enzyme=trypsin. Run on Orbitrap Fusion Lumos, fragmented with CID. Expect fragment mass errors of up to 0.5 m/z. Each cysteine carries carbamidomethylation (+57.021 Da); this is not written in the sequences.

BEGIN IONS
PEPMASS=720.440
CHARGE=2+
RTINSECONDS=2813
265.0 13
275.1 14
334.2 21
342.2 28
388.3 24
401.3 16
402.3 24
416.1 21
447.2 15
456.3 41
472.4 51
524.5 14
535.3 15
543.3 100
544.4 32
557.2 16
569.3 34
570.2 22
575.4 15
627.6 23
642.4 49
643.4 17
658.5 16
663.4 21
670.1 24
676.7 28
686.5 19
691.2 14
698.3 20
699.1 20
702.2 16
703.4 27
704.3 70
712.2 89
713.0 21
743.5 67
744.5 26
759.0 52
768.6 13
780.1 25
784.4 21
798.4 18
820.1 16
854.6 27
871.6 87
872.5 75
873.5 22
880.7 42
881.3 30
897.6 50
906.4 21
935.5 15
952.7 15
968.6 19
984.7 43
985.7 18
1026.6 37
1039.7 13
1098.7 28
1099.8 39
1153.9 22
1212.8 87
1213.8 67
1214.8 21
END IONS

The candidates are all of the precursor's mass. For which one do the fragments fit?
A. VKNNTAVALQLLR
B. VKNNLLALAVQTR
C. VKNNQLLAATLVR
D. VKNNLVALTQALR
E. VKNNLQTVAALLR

E

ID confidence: high
Fragment ions: 342.2 b3; 401.3 y3; 456.3 b4; 472.4 y4; 543.3 y5; 544.4 y5 isotope; 569.3 b5; 642.4 y6; 643.4 y6 isotope; 743.5 y7; 744.5 y7 isotope; 798.4 b7; 871.6 y8; 897.6 b8; 968.6 b9; 984.7 y9; 985.7 y9 isotope; 1039.7 b10; 1098.7 y10; 1212.8 y11; 1213.8 y11 isotope